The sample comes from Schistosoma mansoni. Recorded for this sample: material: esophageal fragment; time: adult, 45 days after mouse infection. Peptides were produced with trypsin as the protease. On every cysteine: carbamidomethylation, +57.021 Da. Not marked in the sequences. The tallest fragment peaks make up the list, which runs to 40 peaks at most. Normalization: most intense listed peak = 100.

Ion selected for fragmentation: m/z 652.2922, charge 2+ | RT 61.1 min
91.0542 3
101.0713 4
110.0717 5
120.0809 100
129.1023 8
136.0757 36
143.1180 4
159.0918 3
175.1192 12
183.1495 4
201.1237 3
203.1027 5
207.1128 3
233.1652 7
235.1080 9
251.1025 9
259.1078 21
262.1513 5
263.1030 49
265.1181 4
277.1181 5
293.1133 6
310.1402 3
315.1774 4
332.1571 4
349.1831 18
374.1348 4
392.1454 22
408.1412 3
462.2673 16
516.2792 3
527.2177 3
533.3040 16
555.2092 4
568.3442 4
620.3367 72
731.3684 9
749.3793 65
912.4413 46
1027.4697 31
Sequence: [Acetyl]-SFDYESALSSR [secure, 99%]
Formula: C56H82N14O22
Precursor mass error: -2.3 ppm
Bond coverage: 9 of 10
Order taken from the database: S1-F2
Peak labels: 175.1192: y(1) +R, 262.1513: y(2) +S, 349.1831: y(3) +S, 462.2673: y(4) +L, 533.3040: y(5) +A, 620.3367: y(6) +S, 749.3793: y(7) +E, 912.4413: y(8) +Y, 1027.4697: y(9) +D, 277.1181: b(2) +[Acetyl]-SF, 392.1454: b(3) +D, 555.2092: b(4) +Y, 332.1571: y(3)-NH3, 516.2792: y(5)-NH3, 731.3684: y(7)-H2O, 259.1078: b(2)-H2O, 374.1348: b(3)-H2O, 527.2177: a(4), 201.1237: int LS, 235.1080: int FD-CO, 263.1030: int FD, 265.1181: int YE-CO, 293.1133: int YE, 408.1412: int DYE, 120.0809: immonium F, 136.0757: immonium Y